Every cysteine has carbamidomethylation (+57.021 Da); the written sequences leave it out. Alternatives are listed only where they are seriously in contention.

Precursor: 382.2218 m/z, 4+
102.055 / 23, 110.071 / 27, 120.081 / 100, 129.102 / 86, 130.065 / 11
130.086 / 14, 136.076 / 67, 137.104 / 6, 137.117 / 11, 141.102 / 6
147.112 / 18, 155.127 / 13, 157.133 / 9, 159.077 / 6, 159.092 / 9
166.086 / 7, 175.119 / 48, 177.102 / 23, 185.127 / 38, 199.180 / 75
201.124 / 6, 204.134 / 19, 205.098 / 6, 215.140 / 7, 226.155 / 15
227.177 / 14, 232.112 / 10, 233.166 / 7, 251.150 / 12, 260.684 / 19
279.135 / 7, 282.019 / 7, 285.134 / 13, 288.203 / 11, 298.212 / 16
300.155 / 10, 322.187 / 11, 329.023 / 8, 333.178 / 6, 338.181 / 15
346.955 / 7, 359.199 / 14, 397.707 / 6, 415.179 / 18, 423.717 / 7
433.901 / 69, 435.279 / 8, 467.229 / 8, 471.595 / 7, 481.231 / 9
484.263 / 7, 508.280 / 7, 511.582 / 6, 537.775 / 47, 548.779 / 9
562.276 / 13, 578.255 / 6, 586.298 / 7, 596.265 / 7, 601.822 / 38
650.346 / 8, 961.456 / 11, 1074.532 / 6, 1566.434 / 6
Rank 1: LLPKLDELRDEGK (0.99)
Theoretical neutral mass: 1524.8512 Da
Precursor error: +4.5 ppm
Share of listed intensity explained: 42%
Bond coverage: 10 of 12
Assigned peaks:
102.055	immonium E
129.102	y1-H2O
130.086	y1-NH3
147.112	y1
199.180	a2
204.134	y2
227.177	b2
333.178	y3
359.199	y6^2
423.717	y7^2
433.901	y11^3
471.595	y12^3
481.231	y8^2
537.775	y9^2
586.298	y5-H2O
601.822	y10^2
650.346	y11^2
961.456	y8
1074.532	y9

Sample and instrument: The sample analysed here came from Homo sapiens. Sample conditions: material: prostate tissue (FFPE); method: Super-SILAC spike-in, Q Exactive; extract: whole cell protein extract, FASP, SAX fractionated. Fragmentation type: HCD.